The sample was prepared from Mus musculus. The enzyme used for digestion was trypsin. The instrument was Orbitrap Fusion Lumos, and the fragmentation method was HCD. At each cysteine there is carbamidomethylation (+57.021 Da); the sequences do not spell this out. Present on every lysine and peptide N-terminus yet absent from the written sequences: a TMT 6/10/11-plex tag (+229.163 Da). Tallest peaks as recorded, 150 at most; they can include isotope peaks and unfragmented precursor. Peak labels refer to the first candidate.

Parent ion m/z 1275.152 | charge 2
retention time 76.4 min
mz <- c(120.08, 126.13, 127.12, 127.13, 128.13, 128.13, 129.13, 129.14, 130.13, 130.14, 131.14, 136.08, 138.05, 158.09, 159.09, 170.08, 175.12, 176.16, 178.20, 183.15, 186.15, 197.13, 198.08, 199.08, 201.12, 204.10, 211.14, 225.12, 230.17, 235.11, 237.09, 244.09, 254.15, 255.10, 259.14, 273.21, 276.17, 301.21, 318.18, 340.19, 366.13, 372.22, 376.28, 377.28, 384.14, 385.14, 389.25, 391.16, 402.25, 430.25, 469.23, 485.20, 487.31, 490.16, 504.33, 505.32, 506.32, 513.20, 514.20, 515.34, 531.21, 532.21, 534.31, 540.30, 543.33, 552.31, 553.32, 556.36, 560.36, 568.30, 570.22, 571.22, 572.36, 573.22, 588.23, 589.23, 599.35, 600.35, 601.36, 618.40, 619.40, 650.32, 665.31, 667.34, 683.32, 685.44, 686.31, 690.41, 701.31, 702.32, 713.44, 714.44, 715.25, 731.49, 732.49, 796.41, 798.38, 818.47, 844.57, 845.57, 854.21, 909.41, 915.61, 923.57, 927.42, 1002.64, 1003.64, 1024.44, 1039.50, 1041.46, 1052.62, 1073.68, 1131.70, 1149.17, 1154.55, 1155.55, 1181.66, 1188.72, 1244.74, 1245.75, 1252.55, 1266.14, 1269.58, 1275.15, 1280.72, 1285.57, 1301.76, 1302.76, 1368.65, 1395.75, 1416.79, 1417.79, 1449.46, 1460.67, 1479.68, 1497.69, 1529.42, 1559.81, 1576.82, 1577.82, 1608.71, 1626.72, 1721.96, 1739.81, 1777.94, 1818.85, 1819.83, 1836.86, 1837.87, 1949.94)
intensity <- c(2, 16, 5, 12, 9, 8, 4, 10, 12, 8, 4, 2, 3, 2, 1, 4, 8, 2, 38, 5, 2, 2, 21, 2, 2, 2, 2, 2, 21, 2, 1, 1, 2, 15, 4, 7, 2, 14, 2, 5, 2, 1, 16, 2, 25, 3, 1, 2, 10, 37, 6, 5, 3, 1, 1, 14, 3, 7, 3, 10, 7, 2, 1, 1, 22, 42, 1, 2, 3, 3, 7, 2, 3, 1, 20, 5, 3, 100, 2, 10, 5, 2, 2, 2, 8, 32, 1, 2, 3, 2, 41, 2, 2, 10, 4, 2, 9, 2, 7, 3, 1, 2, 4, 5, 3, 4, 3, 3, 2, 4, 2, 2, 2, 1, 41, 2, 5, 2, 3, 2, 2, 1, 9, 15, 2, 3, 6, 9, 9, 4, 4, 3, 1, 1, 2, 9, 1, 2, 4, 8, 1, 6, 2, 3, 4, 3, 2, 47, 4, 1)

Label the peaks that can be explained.
175.12 = y1, 276.17 = y2, 389.25 = y3, 552.31 = y4, 667.34 = y5, 798.38 = y6, 927.42 = y7, 1041.46 = y8, 1154.55 = y9, 1269.58 = y10, 1368.65 = y11, 1497.69 = y12, 1626.72 = y13, 1739.81 = y14, 1836.86 = y15, 1949.94 = y16, 301.21 = b1, 430.25 = b2, 543.33 = b3, 600.35 = b4, 713.44 = b5, 923.57 = b7, 1052.62 = b8, 1181.66 = b9, 1280.72 = b10, 1395.75 = b11, 158.09 = y1-NH3, 259.14 = y2-NH3, 372.22 = y3-NH3, 534.31 = y4-H2O, 650.32 = y5-NH3, 909.41 = y7-H2O, 1024.44 = y8-NH3, 1252.55 = y10-NH3, 1479.68 = y12-H2O, 1608.71 = y13-H2O, 1818.85 = y15-H2O, 1819.83 = y15-NH3, 273.21 = a1, 402.25 = a2, 515.34 = a3, 572.36 = a4, 685.44 = a5, 1266.14 = p-H2O++, 1275.15 = p++, 183.15 = int. IP-CO, 211.14 = int. IP, 244.09 = int. NE, 340.19 = int. PLE, 469.23 = int. PLEE, 490.16 = int. NEMD, 568.30 = int. PLEEV, 683.32 = int. PLEEVD, 136.08 = Imm-Y, 230.17 = cleaved tag, 126.13 = reporter, 127.12 = reporter, 127.13 = reporter, 128.13 = reporter, 128.13 = reporter, 129.13 = reporter, 129.14 = reporter, 130.13 = reporter, 130.14 = reporter, 131.14 = reporter, 553.32 = y4 isotope, 601.36 = b4 isotope, 714.44 = b5 isotope, 1155.55 = y9 isotope, 1837.87 = y15 isotope

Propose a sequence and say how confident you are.
AELGIPLEEVDLNEMDYLTR
Chance of being right: 99%
Alternative assignments: none in contention

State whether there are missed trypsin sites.
It has none.

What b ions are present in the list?
b1, b2, b3, b4, b5, b7, b8, b9, b10 and b11.

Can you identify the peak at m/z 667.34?
At m/z 667.34: y5, corresponding to the last 5 residues (DYLTR), charge 1+.

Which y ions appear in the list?
y1, y2, y3, y4, y5, y6, y7, y8, y9, y10, y11, y12, y13, y14, y15 and y16.